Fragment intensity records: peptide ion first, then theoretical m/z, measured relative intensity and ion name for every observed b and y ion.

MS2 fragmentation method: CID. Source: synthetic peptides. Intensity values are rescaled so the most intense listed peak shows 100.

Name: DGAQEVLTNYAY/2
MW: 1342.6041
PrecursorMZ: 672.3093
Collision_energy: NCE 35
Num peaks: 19
244.093 3 b3
253.118 12 y2
372.151 8 b4
416.182 12 y3
501.194 21 b5
530.225 32 y4
600.262 100 b6
631.272 100 y5
713.346 93 b7
744.356 98 y6
814.394 57 b8
843.425 27 y7
928.437 19 b9
972.467 8 y8
1091.500 36 b10
1100.526 3 y9
1162.537 87 b11
1171.563 1 y10
1228.584 1 y11

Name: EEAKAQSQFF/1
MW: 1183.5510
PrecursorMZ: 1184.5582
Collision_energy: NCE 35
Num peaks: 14
330.130 1 b3
441.213 3 y3
458.225 14 b4
528.245 9 y4
529.262 25 b5
656.304 17 y5
657.320 36 b6
727.341 25 y6
744.352 28 b7
855.436 65 y7
872.411 46 b8
926.473 100 y8
1019.479 97 b9
1055.516 13 y9

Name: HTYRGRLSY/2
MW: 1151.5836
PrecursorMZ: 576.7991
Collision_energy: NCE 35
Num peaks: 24
182.081 3 y1
239.114 9 b2
269.113 6 y2
279.643 1 b4(2+)
298.164 1 y5(2+)
308.154 1 b5(2+)
376.214 2 y6(2+)
382.197 2 y3
386.204 21 b6(2+)
402.177 3 b3
442.746 13 b7(2+)
457.746 10 y7(2+)
486.262 100 b8(2+)
508.270 13 y8(2+)
538.298 5 y4
558.278 36 b4
595.320 20 y5
615.300 1 b5
751.421 2 y6
771.401 1 b6
884.485 2 b7
914.484 4 y7
971.517 2 b8
1015.532 1 y8

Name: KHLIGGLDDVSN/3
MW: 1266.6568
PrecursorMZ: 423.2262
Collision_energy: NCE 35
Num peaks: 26
133.061 21 y1
133.584 21 b2(2+)
190.126 1 b3(2+)
220.093 20 y2
246.668 1 b4(2+)
266.161 1 b2
275.179 1 b5(2+)
303.690 1 b6(2+)
319.161 1 y3
360.232 1 b7(2+)
379.245 7 b3
434.188 1 y4
492.329 2 b4
549.215 2 y5
549.351 2 b5
568.309 100 b11(2+)
606.372 1 b6
662.299 1 y6
719.321 1 y7
719.456 1 b7
776.342 1 y8
834.483 1 b8
889.426 1 y9
949.510 1 b9
1002.510 1 y10
1048.579 1 b10